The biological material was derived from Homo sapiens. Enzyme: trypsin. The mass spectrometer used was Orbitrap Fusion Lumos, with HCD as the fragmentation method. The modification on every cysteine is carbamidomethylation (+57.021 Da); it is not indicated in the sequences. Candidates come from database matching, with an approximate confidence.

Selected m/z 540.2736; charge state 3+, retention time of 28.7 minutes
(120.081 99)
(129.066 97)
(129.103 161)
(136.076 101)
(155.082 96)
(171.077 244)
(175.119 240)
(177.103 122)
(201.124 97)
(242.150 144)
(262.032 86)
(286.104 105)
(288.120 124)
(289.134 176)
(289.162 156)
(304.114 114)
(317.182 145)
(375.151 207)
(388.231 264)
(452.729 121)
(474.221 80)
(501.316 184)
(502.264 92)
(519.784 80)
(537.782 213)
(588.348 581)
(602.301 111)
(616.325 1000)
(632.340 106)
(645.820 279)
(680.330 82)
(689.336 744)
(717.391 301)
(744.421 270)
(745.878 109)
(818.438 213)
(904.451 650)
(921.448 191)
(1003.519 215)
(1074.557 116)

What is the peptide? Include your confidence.
- GAISSEAVCKPLCAR: very strong

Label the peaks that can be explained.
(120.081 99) ?
(129.066 97) b_2
(129.103 161) ?
(136.076 101) ?
(155.082 96) ?
(171.077 244) ?
(175.119 240) y_1
(177.103 122) ?
(201.124 97) internal IS
(242.150 144) b_3
(262.032 86) ?
(286.104 105) internal SSE-H2O
(288.120 124) internal SEA
(289.134 176) internal CK
(289.162 156) ?
(304.114 114) internal SSE
(317.182 145) ?
(375.151 207) internal SSEA
(388.231 264) ?
(452.729 121) y_7++
(474.221 80) ?
(501.316 184) ?
(502.264 92) y_8++
(519.784 80) ?
(537.782 213) y_9++
(588.348 581) ?
(602.301 111) y_10++
(616.325 1000) y_5
(632.340 106) ?
(645.820 279) y_11++
(680.330 82) y_12-H2O++
(689.336 744) y_12++
(717.391 301) ?
(744.421 270) y_6
(745.878 109) y_13++
(818.438 213) ?
(904.451 650) y_7
(921.448 191) ?
(1003.519 215) y_8
(1074.557 116) y_9